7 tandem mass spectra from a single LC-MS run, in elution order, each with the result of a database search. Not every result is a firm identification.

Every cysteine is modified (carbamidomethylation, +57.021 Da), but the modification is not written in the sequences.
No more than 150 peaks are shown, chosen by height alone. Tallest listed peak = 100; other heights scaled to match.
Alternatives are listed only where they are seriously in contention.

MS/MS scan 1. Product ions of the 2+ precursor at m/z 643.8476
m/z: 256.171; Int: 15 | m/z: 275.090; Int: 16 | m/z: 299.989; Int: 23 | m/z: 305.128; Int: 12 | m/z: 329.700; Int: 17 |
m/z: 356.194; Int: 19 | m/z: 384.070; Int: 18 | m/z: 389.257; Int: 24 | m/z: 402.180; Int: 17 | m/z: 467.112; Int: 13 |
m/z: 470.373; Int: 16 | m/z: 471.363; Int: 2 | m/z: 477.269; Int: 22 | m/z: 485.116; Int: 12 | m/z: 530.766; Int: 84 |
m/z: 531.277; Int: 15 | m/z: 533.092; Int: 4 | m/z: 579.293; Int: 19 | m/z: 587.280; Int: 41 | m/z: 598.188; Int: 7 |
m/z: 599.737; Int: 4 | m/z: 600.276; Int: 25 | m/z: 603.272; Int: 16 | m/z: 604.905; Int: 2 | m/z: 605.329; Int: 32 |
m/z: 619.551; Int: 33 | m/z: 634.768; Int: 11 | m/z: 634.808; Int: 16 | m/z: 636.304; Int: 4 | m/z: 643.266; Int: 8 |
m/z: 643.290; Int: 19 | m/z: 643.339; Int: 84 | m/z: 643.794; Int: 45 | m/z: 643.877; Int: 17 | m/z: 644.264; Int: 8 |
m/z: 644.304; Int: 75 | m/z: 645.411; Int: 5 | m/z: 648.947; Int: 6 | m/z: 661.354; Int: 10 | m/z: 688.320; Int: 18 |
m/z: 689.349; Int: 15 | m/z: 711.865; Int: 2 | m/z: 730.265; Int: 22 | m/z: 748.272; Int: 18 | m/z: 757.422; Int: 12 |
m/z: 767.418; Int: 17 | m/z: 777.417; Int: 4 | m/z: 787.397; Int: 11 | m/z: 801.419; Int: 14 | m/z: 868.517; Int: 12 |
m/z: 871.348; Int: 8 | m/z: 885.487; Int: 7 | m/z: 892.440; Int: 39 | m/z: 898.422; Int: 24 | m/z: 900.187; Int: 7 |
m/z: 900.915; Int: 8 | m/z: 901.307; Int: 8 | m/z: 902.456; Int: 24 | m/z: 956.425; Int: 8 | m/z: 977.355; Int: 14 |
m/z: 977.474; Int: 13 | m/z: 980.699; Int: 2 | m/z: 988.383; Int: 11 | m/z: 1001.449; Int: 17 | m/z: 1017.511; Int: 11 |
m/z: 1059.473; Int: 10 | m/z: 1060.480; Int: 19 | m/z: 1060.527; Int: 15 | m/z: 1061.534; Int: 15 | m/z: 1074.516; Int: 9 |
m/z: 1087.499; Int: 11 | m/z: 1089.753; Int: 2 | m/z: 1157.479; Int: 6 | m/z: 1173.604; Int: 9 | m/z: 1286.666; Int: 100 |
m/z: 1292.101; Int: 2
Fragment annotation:
y4 477.269
y5 +Q 605.329
y7 +AT 777.417
y8 +D 892.440
y10 +PA 1060.527
y10^2 530.766
y11 +L 1173.604
y6-NH3 689.349
y10+i 1061.534
Best candidate: ILPADATQTQTK
Probability: 98%
Other contenders: nothing close
Bond coverage: 6 of 11; From protein: Flagellar radial spoke protein 3 (RSP3, P12759); Neutral mass: 1285.681 Da

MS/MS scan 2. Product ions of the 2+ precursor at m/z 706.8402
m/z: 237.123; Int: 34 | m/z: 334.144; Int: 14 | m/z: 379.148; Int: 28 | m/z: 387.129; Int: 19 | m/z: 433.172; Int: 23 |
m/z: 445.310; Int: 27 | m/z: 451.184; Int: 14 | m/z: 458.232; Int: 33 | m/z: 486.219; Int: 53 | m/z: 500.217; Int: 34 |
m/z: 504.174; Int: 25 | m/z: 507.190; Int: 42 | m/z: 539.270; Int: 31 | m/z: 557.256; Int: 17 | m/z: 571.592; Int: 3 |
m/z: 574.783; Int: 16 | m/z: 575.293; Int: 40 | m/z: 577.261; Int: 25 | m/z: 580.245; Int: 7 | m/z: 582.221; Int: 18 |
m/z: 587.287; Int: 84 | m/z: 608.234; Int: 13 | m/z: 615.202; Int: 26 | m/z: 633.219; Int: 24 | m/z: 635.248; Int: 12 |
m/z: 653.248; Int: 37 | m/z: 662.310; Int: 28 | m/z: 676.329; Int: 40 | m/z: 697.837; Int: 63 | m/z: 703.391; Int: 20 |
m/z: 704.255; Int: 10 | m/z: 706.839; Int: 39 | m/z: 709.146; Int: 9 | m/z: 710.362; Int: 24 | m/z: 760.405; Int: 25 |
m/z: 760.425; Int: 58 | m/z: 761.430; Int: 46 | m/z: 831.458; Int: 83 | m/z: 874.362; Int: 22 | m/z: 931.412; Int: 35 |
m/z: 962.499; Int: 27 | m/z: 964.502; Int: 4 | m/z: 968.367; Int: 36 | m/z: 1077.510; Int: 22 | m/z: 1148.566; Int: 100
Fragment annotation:
y4 445.310
y6 +EE 703.391
y7 +G 760.425
y8 +A 831.458
y9 +M 962.499
y10 +D 1077.510
y10^2 539.270
y11 +A 1148.566
y11^2 574.783
b4 451.184
b5 +M 582.221
b6 +A 653.248
b9 +GEE 968.367
b4-H2O 433.172
b6-H2O 635.248
a2 237.123
p-H2O^2 697.837
p^2 706.839
y7+i 761.430
Best candidate: TYADMAGEEVAKK
Probability: 99%
Other contenders: nothing close
Bond coverage: 7 of 12; From protein: CR057 protein (CHLRE_03g172300v5, Q84X74); Neutral mass: 1411.666 Da

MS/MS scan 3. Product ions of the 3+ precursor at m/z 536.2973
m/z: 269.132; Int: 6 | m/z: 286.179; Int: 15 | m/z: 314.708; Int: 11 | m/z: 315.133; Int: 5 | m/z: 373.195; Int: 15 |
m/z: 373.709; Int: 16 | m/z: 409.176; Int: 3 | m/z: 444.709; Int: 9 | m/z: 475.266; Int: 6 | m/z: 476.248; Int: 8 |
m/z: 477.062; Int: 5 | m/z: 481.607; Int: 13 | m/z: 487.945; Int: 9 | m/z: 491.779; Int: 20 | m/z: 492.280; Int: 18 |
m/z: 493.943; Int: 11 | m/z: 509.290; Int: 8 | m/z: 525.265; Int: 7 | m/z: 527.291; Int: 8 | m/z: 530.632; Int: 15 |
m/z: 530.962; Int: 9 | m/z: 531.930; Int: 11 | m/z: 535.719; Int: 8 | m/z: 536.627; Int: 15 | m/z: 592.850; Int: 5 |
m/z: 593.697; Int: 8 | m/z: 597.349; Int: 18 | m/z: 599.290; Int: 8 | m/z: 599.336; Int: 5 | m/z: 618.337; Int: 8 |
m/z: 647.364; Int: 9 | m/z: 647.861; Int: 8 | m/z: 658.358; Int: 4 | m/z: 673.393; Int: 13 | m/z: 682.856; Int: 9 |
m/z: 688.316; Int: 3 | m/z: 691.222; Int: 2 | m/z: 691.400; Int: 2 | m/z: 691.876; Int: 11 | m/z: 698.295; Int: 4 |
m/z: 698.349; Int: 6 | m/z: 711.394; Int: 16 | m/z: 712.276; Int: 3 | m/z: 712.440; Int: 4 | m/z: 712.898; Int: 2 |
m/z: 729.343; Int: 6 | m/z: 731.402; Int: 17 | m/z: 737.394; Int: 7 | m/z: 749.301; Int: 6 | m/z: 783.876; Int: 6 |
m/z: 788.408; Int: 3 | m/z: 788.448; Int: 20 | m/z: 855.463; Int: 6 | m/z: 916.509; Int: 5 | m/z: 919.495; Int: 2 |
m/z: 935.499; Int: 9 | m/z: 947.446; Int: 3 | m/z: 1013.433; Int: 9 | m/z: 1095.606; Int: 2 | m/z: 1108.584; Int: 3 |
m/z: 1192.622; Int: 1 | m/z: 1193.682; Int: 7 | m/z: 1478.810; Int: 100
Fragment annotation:
y6 673.393
y9^2 +HTA 491.779
y10 +L 1095.606
y12^2 +TP 647.364
y14^2 +GA 711.394
y15 +G 1478.810
y15-NH3^2 731.402
y9^2+i 492.280
y12^2+i 647.861
Best candidate: GAGGATPLHTALEAGKR
Probability: 85%
Other contenders: something else (prob. 15%)
Bond coverage: 6 of 16; From protein: Flagellar associated protein (CHLRE_14g614850v5, A0A2K3CXH6); Neutral mass: 1605.870 Da

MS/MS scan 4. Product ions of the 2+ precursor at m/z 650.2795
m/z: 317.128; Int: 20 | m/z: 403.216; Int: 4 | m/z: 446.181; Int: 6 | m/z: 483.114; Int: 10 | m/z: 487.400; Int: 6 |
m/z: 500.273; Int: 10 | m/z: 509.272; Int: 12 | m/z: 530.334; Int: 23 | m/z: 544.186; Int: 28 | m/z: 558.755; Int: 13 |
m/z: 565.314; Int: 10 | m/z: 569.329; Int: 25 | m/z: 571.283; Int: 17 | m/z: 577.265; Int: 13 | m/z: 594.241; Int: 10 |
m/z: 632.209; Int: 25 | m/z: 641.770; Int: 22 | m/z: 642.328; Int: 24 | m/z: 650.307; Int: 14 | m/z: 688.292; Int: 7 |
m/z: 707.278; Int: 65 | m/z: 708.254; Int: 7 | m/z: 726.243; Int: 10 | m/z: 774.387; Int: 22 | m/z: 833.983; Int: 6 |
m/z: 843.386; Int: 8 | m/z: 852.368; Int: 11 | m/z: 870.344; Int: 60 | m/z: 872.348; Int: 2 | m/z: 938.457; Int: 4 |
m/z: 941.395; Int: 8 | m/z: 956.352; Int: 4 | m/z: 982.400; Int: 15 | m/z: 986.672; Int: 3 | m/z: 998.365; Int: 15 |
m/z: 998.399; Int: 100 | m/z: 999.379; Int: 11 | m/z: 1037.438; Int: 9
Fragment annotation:
y5 707.278
y6 +Y 870.344
y7 +A 941.395
y8 +G 998.399
y3-H2O 446.181
p-NH3^2 641.770
Best candidate: MGIGAYNEECR
Probability: 90%
Other contenders: nothing close
Bond coverage: 4 of 10; From protein: isoleucine--tRNA ligase (CHLRE_16g651750v5, A8J9F3); Neutral mass: 1298.544 Da

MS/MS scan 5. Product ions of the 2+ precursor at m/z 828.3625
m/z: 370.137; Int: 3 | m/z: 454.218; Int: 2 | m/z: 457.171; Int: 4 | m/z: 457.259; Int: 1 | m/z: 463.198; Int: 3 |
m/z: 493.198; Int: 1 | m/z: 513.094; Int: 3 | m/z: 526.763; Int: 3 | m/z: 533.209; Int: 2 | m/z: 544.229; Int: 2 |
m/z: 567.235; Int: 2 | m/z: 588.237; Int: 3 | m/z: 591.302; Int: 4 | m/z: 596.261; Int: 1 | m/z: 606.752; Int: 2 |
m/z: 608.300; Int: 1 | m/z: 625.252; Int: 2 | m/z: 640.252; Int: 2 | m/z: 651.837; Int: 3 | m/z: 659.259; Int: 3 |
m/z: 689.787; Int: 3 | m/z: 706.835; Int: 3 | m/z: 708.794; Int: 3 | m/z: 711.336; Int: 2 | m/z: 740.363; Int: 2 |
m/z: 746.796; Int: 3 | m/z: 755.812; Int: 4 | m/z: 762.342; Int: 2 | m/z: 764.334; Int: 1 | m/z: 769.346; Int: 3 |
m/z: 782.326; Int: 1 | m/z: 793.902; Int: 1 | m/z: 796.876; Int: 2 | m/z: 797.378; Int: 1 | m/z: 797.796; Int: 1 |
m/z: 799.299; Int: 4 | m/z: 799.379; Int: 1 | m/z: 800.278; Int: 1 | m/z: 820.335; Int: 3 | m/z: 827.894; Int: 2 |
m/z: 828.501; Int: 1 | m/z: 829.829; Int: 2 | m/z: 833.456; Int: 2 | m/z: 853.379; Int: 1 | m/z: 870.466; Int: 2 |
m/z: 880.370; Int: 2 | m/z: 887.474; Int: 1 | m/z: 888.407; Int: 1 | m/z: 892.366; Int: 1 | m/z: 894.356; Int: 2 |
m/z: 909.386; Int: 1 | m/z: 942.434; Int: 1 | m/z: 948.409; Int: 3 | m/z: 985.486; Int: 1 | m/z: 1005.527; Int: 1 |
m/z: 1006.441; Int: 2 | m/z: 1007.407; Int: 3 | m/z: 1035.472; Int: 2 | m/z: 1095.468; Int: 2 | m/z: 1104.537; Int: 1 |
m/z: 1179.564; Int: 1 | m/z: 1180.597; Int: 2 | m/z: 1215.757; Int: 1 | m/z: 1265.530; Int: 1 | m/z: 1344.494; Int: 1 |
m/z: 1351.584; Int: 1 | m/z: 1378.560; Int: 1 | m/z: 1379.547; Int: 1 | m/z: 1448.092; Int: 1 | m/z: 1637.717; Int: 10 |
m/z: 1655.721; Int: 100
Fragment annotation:
y6 764.334
y8 +RD 1035.472
b4 493.198
b7 +QRD 892.366
b8 +D 1007.407
b11 +ANW 1378.560
b11^2 689.787
b10-NH3^2 588.237
b12-NH3^2 746.796
p 1655.721
Best candidate: EDFTQRDDANWMK
Probability: 90%
Other contenders: nothing close
Bond coverage: 5 of 12; From protein: Succinate dehydrogenase [ubiquinone] flavoprotein subunit, mitochondrial (CHLRE_14g619133v5, A8HP06); Neutral mass: 1654.710 Da

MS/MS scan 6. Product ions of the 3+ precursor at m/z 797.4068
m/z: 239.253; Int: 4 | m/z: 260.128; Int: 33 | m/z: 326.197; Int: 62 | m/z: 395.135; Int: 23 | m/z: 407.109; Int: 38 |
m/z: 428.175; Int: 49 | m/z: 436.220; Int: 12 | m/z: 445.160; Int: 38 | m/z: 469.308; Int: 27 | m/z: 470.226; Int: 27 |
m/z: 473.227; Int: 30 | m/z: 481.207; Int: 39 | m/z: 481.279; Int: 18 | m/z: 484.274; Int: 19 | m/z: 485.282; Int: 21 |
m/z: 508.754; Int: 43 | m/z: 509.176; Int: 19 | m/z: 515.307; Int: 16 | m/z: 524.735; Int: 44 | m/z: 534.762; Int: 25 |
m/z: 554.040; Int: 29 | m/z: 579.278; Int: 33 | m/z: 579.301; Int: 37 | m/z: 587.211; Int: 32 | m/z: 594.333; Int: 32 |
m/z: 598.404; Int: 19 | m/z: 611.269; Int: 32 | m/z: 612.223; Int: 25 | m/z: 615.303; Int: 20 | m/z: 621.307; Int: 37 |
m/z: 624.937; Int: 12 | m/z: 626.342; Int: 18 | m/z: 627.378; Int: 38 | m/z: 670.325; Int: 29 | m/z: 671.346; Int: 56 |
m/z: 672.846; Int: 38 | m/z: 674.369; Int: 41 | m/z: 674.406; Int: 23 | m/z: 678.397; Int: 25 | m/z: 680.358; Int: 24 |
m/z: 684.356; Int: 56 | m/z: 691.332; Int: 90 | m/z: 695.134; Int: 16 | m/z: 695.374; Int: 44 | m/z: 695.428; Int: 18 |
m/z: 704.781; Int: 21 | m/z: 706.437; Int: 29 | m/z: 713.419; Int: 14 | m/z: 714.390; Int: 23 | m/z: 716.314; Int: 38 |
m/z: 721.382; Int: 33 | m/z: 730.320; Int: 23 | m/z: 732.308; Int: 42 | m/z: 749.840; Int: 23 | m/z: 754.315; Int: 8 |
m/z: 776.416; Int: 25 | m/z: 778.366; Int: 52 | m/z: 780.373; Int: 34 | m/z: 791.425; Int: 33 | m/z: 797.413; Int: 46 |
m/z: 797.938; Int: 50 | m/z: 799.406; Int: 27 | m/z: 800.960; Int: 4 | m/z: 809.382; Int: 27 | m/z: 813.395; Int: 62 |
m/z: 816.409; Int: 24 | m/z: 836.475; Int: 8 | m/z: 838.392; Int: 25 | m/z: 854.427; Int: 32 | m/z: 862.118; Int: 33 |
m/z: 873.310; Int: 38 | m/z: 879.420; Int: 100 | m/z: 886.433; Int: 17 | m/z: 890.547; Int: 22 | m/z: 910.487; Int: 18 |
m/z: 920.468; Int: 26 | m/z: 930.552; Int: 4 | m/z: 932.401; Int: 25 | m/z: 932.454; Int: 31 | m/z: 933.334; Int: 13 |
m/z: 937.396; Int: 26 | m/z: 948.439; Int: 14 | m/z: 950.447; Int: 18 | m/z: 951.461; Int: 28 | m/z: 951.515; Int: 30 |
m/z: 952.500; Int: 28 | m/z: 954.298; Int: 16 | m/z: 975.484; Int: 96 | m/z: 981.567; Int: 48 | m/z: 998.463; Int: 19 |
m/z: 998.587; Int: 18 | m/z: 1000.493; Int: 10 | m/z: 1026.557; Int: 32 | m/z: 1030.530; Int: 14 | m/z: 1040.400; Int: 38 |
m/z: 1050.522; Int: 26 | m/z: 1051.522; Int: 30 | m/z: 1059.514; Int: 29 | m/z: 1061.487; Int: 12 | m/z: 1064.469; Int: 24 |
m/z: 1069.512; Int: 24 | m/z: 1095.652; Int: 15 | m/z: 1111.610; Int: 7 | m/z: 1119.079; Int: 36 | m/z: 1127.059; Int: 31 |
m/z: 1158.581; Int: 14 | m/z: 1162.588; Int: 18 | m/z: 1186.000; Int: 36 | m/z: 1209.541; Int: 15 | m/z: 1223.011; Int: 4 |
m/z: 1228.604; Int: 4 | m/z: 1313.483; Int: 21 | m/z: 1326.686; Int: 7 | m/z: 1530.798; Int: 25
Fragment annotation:
y7 691.332
y8 +S 778.366
y9 +T 879.420
y10 +A 950.447
y12 +LV 1162.588
b4 473.227
b6 +EQ 730.320
b12 1228.604
y10-H2O 932.454
b9-NH3 998.463
b10-NH3 1069.512
Best candidate: TELEEQLATAAALVATSAASEGTR
Probability: 90%
Other contenders: nothing close
Bond coverage: 7 of 23; From protein: Cilia- and flagella-associated protein 91 (CHLRE_07g330700v5, A0A2K3DJU2); Neutral mass: 2389.199 Da

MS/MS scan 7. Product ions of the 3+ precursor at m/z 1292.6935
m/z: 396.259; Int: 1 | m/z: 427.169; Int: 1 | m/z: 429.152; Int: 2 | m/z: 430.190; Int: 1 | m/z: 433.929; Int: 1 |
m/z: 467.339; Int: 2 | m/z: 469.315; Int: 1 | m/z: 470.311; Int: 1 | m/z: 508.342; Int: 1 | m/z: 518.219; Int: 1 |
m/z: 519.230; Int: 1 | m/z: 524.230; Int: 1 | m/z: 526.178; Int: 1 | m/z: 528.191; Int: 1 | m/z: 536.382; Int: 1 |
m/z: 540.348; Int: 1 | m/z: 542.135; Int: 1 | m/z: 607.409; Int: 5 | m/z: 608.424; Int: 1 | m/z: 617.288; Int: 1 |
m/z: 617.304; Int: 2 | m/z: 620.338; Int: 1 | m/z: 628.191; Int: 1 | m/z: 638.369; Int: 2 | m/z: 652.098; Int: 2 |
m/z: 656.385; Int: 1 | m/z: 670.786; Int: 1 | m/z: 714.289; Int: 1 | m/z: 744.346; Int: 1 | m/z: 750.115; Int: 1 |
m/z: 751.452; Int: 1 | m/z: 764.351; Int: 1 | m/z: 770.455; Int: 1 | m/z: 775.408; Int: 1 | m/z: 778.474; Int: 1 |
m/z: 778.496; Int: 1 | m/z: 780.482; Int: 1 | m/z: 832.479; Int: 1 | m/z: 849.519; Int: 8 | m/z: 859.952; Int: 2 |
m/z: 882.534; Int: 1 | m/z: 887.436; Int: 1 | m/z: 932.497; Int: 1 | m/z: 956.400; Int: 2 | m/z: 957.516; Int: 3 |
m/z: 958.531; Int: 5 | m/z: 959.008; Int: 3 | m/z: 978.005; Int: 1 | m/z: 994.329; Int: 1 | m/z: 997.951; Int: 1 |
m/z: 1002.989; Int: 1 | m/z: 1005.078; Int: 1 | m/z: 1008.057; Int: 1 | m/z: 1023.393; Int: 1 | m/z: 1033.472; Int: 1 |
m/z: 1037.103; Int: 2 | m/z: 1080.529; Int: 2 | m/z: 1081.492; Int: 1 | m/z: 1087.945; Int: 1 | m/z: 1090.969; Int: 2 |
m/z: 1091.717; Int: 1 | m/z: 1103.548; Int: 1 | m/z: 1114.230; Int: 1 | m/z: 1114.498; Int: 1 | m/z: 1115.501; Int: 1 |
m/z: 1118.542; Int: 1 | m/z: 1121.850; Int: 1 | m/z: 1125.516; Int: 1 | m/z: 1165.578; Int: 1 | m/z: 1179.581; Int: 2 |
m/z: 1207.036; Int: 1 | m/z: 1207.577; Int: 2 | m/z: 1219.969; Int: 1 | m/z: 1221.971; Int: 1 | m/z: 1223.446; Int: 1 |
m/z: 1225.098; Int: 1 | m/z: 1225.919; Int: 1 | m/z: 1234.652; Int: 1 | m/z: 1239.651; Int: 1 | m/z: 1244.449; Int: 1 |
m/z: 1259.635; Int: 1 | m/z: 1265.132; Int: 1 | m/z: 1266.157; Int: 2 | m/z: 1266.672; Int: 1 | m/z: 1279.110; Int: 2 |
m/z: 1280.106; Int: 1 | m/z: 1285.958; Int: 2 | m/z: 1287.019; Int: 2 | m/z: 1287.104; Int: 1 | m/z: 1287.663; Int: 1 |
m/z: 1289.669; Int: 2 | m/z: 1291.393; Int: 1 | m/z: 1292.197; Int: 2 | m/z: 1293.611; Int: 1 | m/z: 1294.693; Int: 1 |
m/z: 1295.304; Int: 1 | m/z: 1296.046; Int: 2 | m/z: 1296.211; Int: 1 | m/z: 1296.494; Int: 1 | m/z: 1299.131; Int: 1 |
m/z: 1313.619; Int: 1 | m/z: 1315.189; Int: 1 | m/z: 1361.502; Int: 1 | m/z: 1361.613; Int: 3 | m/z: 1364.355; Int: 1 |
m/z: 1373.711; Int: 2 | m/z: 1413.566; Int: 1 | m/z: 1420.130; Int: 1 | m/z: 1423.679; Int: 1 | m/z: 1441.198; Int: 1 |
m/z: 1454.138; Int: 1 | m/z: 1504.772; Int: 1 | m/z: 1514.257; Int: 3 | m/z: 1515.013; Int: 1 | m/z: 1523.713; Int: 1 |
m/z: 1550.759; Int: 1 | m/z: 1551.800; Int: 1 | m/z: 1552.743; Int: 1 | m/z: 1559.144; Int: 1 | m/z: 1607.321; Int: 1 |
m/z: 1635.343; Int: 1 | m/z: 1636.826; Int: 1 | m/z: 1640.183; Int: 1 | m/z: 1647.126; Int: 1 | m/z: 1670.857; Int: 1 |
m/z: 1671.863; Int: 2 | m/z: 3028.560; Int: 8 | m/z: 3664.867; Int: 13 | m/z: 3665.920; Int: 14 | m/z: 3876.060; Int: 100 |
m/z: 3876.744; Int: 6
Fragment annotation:
y4 469.315
y5 +A 540.348
y12^2 620.338
y18^2 957.516
y25^2 1315.189
y28^2 +PWD 1514.257
y31^2 +GNA 1635.343
y32^2 +A 1670.857
y35^3 +PLI 1221.971
b5 536.382
b6 +A 607.409
b8 +GN 778.496
b9 +A 849.519
b9-NH3 832.479
p-NH3^3 1287.019
p 3876.060
Best candidate: LVPLIAGNAPWDVPADYAVPVVDYTDAATILDAPPKK
Probability: 60%
Other contenders: something else (prob. 40%)
Neutral mass: 3875.059 Da

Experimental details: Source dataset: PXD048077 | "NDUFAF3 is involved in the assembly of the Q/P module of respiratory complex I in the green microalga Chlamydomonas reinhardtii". Species: Chlamydomonas reinhardtii. The study asks how mitochondrial complex I, including the ferredoxin bridge and carbonic anhydrase domain, is assembled in Chlamydomonas reinhardtii, focusing on the assembly factor NDUFAF3. Mitochondria from a strain with C-terminally 3xFLAG-tagged NDUFAF3 were used for anti-FLAG immunoprecipitations, compared with wild-type mitochondria. Protein G immunoprecipitations with or without TYKY antibodies were also run, and interacting proteins were identified by mass spectrometry. The sample: material: purified mitochondria; extract: immunoprecipitation eluate. The proteins had been digested by trypsin. Instrument = Q Exactive.